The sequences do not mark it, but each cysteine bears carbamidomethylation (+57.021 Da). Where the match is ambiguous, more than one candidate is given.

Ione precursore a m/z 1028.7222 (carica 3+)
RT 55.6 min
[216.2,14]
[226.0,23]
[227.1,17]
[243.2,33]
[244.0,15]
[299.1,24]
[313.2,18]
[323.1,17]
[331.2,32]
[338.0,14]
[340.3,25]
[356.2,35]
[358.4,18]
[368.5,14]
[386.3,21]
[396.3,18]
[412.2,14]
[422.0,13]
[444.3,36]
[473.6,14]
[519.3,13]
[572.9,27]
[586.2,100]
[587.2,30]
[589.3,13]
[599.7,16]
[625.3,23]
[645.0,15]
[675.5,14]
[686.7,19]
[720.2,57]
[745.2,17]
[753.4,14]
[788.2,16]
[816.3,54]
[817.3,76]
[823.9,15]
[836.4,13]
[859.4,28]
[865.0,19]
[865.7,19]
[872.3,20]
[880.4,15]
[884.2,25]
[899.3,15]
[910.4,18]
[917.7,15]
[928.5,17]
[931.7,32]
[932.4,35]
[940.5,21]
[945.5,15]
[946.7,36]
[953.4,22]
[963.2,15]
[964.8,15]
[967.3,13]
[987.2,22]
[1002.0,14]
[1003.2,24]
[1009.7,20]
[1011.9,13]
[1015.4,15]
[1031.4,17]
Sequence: ENSMEEPEEMDSQDAETTNTTEPMDHS 0.90
Modified residues: none; Formula: C119H182N32O58S3; Error: +0.3 ppm; Cleavages seen: 7 of 26; From protein: Deubiquitinating protein VCPIP1 (Vcpip1, Q8CDG3); Precursor neutral mass: 3083.145 Da; Order taken from the database: E1-S3, M4-E6, E8-T18, N19-T20, T21-E22, P23-D25, H26-S27
Ion assignments: 243.2: y(2) | 586.2: y(5) | 816.3: y(7) | 1031.4: y(9) | 331.2: b(3) | 720.2: b(6) | 817.3: b(7) | 899.3: y(8)-H2O | 216.2: a(2) | 358.4: y(6)++ or y(3) | 587.2: y(5) iso1

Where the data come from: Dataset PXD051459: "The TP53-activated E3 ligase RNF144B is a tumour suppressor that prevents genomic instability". The sample comes from Mus musculus. The sample: material: oncogene-expressing (E1A, HRas G12V) mouse embryonic fibroblasts; genotype: control shRNA (Renilla); medium: DMEM with 10% FBS. Protease used: trypsin. Acquisition: HCD on Orbitrap Eclipse. Expect fragment mass errors of up to 0.5 m/z.